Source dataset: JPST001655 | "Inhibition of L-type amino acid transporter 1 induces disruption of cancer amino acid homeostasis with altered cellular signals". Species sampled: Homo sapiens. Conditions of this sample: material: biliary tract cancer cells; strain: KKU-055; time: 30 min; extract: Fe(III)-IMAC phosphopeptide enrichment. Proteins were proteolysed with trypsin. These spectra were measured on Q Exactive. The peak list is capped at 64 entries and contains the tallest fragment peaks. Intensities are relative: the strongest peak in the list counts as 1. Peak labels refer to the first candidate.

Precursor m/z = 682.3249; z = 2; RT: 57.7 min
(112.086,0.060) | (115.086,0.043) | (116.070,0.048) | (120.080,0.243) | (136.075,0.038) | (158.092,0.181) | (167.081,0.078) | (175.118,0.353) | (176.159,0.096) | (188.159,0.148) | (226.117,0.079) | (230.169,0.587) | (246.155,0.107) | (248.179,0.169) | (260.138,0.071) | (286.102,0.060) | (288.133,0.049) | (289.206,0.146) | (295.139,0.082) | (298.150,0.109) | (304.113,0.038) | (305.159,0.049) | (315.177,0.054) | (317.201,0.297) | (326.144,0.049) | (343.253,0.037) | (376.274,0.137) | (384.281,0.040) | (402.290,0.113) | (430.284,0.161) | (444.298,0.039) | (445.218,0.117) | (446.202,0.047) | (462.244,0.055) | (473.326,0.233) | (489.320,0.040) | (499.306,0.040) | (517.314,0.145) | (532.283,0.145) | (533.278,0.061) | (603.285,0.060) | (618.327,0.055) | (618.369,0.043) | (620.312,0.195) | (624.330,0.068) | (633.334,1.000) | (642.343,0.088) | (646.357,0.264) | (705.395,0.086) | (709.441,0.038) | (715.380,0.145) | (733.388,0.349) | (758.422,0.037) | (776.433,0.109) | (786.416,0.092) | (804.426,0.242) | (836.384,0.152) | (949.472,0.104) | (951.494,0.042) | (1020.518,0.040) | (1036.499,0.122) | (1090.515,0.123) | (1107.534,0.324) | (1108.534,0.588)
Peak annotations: y1 +R 175.118 | y2 +A 246.155 | b1 +(tmt)-S 317.201 | b2 +I 430.284 | b3 +S 517.314 | b4 +E 646.357 | b5 +S 733.388 | b6 +A 804.426 | b7 +F 951.494 | y1-NH3 158.092 | y3-H3PO4 315.177 | y4-H3PO4 462.244 | y5-H3PO4 533.278 | y6-H3PO4 620.312 | y8-H3PO4 836.384 | y9-H3PO4 949.472 | b3-H2O 499.306 | b5-H2O 715.380 | b6-H2O 786.416 | b8-H3PO4 1020.518 | a1 289.206 | a2 402.290 | a3 489.320 | a5 705.395 | a6 776.433 | precursor-H3PO4++ 633.334 | internal SES-H2O 286.102 | internal SES 304.113 | immonium R-NH3 112.086 | immonium F 120.080 | whole tag 230.169
Match: (tmt)-SISESAFS(ph)AR (confident, 99%)
Mods: a TMT 6/10/11-plex tag on the N-terminus and phosphorylation on S8; Molecular formula: C52[13C]4H92N14[15N]O22P; Monoisotopic mass: 1362.6384 Da; Matched intensity: 62%; Backbone bonds with an ion: 9 of 9; Source protein: Glypican-4 (GPC4, O75487); Residues: 355-364; Neutral mass: 1362.635 Da; Residues the ladder does not order: none